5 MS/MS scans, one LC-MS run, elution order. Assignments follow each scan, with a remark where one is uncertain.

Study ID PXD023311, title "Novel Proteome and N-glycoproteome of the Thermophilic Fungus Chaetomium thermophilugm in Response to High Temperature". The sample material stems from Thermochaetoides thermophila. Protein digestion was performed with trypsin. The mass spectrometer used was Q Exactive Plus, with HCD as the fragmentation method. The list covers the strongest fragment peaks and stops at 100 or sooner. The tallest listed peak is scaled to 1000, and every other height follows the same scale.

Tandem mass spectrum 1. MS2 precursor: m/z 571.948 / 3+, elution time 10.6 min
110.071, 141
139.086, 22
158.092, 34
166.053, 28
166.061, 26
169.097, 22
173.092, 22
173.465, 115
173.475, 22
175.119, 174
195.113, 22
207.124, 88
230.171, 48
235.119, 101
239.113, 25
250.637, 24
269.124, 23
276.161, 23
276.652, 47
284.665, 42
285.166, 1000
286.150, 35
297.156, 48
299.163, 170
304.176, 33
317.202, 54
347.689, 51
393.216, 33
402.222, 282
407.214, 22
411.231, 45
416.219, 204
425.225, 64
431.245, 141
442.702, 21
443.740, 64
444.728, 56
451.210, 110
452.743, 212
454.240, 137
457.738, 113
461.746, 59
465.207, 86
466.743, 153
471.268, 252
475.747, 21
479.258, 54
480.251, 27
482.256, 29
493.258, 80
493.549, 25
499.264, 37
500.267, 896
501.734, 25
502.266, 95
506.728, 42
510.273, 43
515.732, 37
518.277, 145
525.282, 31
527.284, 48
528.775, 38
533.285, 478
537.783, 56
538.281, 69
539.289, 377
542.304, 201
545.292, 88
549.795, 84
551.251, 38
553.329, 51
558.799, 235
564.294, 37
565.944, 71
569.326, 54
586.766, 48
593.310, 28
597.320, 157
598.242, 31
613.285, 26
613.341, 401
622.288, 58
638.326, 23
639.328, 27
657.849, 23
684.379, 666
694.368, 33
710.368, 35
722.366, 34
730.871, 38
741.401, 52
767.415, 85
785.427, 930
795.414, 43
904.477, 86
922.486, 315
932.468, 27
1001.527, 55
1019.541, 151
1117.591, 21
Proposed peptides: {"[+229.1629]-SNS[+79.9663]PPHTAAAPAQR": "almost certain"}
Order not fixed by the main ion series: P11-Q13
Fragment assignments: 110.07 -> H immonium | 158.09 -> y1-NH3 | 169.10 -> int. AP | 173.09 -> int. TA | 175.12 -> y1 | 195.11 -> int. PP | 207.12 -> int. PH-CO | 230.17 -> tag ion | 235.12 -> int. PH | 239.11 -> int. HT | 285.17 -> y2-H2O | 286.15 -> y2-NH3 | 297.16 -> int. PAQ | 317.20 -> b1 | 393.22 -> y8^2 | 416.22 -> b6-H3PO4^2 | 431.25 -> b2 | 452.74 -> y9-H2O^2 | 454.24 -> y4-NH3 | 461.75 -> y9^2 | 465.21 -> b6^2 | 466.74 -> b7-H3PO4^2 | 471.27 -> y4 | 500.27 -> b3-H3PO4 | 502.27 -> b8-H3PO4^2 | 506.73 -> b7-H2O^2 | 510.27 -> y10^2 | 515.73 -> b7^2 | 525.28 -> y5-NH3 | 537.78 -> b9-H3PO4^2 | 538.28 -> b9-H3PO4^2+i | 539.29 -> parent-H3PO4^3 | 542.30 -> y5 | 549.80 -> y11-H2O^2 | 551.25 -> b8^2 | 558.80 -> y11^2 | 565.94 -> parent-H2O^3 | 586.77 -> b9^2 | 593.31 -> y12-H3PO4^2 | 597.32 -> b4-H3PO4 | 598.24 -> b3 | 613.29 -> b10-H2O^2 | 613.34 -> y6 | 622.29 -> b10^2 | 684.38 -> y7 | 694.37 -> b5-H3PO4 | 767.42 -> y8-H2O | 785.43 -> y8 | 904.48 -> y9-H2O | 922.49 -> y9 | 1001.53 -> y10-H2O | 1019.54 -> y10

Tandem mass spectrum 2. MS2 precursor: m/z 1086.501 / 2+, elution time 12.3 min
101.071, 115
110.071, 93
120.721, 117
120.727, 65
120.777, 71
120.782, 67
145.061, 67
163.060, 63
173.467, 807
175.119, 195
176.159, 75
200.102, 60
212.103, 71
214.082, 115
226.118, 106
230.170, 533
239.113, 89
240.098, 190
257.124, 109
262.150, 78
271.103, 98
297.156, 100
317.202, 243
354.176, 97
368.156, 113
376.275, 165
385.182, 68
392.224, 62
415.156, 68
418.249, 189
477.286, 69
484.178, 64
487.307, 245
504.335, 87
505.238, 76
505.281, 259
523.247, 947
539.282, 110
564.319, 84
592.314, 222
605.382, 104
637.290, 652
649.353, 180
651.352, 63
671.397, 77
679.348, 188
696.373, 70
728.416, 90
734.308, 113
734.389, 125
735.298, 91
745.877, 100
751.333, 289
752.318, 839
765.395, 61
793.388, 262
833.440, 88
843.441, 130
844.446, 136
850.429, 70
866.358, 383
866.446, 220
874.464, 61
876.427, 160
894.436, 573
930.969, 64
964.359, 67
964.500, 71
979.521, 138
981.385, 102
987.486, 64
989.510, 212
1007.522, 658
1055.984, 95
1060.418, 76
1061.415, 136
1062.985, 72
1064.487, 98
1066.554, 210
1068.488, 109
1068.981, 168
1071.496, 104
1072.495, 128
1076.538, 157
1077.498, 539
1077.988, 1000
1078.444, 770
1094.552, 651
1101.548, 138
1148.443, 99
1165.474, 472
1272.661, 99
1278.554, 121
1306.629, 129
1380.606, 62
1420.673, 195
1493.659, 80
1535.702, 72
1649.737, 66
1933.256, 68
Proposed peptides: {"[+229.1629]-STSSSNTLSPNDN[+0.9840]NSSSSR": "about even", "[+229.1629]-STSSSNTLSPN[+0.9840]DNNSSSSR": "about even", "[+229.1629]-STSSSNTLSPNDNN[+0.9840]SSSSR": "less likely"}
Fragment assignments under the best match: 175.12 -> y1 | 212.10 -> int. PN | 230.17 -> tag ion | 262.15 -> y2 | 317.20 -> b1 | 418.25 -> b2 | 477.29 -> a3 | 505.24 -> y5-H2O | 505.28 -> b3 | 523.25 -> y5 | 564.32 -> a4 | 592.31 -> b4 | 637.29 -> y6 | 651.35 -> a5 | 679.35 -> b5 | 734.31 -> y7-H2O | 752.32 -> y7 | 765.40 -> a6 | 793.39 -> b6 | 866.45 -> a7 | 876.43 -> b7-H2O | 894.44 -> b7 | 964.36 -> y9-NH3 | 979.52 -> a8 | 981.39 -> y9 | 989.51 -> b8-H2O | 1007.52 -> b8 | 1061.42 -> y10-NH3 | 1066.55 -> a9 | 1076.54 -> b9-H2O | 1077.50 -> parent-H2O^2 | 1077.99 -> parent-NH3^2 | 1078.44 -> y10 | 1094.55 -> b9 | 1148.44 -> y11-NH3 | 1165.47 -> y11 | 1278.55 -> y12 | 1420.67 -> b12 | 1493.66 -> y14 | 1535.70 -> b13 | 1649.74 -> b14

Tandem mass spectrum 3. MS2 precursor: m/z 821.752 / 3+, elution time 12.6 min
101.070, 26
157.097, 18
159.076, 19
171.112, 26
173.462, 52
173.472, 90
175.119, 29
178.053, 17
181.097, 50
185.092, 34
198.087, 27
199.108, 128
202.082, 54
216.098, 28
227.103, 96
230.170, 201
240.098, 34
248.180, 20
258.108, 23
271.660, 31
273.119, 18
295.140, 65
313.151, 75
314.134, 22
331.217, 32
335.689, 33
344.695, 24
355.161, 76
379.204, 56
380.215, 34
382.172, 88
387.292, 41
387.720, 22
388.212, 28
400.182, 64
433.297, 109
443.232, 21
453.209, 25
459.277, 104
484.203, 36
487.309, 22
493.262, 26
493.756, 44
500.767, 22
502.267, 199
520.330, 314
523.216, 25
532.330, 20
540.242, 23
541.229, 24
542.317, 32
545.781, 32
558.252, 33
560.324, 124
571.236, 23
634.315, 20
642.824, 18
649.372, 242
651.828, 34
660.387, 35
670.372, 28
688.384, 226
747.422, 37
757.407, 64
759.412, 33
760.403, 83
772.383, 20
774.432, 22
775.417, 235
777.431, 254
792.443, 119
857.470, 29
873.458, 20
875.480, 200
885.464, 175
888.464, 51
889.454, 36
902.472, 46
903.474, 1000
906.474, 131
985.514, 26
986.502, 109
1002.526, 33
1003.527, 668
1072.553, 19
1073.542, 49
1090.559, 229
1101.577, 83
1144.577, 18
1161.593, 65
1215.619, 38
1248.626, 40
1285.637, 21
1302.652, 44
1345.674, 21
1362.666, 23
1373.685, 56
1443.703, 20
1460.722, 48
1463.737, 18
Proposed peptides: no reliable match

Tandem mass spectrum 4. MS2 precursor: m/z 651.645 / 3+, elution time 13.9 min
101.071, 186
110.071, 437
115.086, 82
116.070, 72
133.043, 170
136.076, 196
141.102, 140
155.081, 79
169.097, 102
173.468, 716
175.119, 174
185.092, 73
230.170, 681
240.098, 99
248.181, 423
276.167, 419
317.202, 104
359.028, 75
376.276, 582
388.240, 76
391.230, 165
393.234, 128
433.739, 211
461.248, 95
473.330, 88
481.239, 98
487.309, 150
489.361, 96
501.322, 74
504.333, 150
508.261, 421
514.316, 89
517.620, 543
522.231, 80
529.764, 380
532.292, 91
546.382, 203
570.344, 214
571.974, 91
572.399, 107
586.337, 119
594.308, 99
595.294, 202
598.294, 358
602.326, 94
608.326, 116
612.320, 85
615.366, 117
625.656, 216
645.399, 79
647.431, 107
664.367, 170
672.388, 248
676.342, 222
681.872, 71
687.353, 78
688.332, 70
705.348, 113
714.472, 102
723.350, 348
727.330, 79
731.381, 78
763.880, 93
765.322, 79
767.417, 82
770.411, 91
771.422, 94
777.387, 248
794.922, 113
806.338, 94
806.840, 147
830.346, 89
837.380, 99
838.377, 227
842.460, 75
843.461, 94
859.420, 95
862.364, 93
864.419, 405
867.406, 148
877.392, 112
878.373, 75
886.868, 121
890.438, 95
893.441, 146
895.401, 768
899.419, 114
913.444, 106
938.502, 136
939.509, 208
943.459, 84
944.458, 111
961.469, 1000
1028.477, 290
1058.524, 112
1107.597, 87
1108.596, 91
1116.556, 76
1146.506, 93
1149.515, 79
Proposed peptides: {"[+229.1629]-YN[+0.9840]SQN[+0.9840]GPPSTSQQASR": "almost certain"}
Order not fixed by the main ion series: S11-Q12, Q13-S15
Fragment assignments: 101.07 -> Q immonium | 136.08 -> Y immonium | 175.12 -> y1 | 230.17 -> tag ion | 393.23 -> b1 | 461.25 -> y4 | 481.24 -> y9^2 | 508.26 -> b2 | 529.76 -> y10^2 | 595.29 -> b3 | 676.34 -> y6 | 705.35 -> b4-H2O | 723.35 -> b4 | 777.39 -> y7 | 838.38 -> b5 | 864.42 -> y8 | 867.41 -> a6 | 877.39 -> b6-H2O | 878.37 -> b6-NH3 | 895.40 -> b6 | 943.46 -> y9-H2O | 961.47 -> y9 | 1058.52 -> y10

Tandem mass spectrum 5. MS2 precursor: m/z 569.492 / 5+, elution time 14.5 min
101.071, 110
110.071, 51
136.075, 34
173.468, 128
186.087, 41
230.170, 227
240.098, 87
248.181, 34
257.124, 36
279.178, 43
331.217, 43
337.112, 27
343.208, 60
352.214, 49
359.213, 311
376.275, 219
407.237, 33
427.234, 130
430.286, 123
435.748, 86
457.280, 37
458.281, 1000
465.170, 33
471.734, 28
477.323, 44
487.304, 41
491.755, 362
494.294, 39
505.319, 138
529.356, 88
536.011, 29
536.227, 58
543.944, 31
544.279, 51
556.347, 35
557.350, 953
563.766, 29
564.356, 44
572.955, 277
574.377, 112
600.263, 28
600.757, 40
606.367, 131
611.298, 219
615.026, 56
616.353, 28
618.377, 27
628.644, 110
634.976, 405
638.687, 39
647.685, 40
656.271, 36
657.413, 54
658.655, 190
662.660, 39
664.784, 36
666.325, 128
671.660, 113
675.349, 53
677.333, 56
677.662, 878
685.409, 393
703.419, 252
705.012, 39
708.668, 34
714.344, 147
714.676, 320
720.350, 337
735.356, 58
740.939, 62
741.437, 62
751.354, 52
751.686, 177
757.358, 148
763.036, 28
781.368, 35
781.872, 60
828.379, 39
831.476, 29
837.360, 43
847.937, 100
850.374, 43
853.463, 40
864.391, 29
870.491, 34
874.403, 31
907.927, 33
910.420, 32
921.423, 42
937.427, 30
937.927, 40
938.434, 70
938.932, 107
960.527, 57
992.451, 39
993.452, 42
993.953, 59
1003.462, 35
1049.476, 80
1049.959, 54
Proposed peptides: {"[+229.1629]-EVVQQGAADSAARPHDEQPTEK[+229.1629] + a sodium ion in place of a proton (+21.982 Da) (site open)": "highly likely"}
Fragment assignments: 101.07 -> Q immonium | 110.07 -> H immonium | 186.09 -> int. QG | 230.17 -> tag ion | 257.12 -> int. QQ | 331.22 -> a1 | 343.21 -> y4-H2O^2 | 352.21 -> y4^2 | 359.21 -> b1 | 376.28 -> y1 | 407.24 -> y5-H2O^2 | 430.29 -> a2 | 458.28 -> b2 | 487.30 -> y2-H2O | 491.76 -> y6^2 | 505.32 -> y2 | 529.36 -> a3 | 543.94 -> y12^3 | 544.28 -> y12^3+i | 557.35 -> b3 | 572.96 -> y13^3 | 606.37 -> y3 | 611.30 -> y14^3 | 634.98 -> y15^3 | 657.41 -> a4 | 658.66 -> y16^3 | 666.33 -> y9^2 | 671.66 -> b17^3 | 677.66 -> y17^3 | 685.41 -> b4 | 703.42 -> y4 | 714.34 -> b18^3 | 714.68 -> b18^3+i | 720.35 -> y18^3 | 763.04 -> y19^3 | 831.48 -> y5 | 853.46 -> b6-NH3 | 870.49 -> b6 | 907.93 -> y14-NH3^2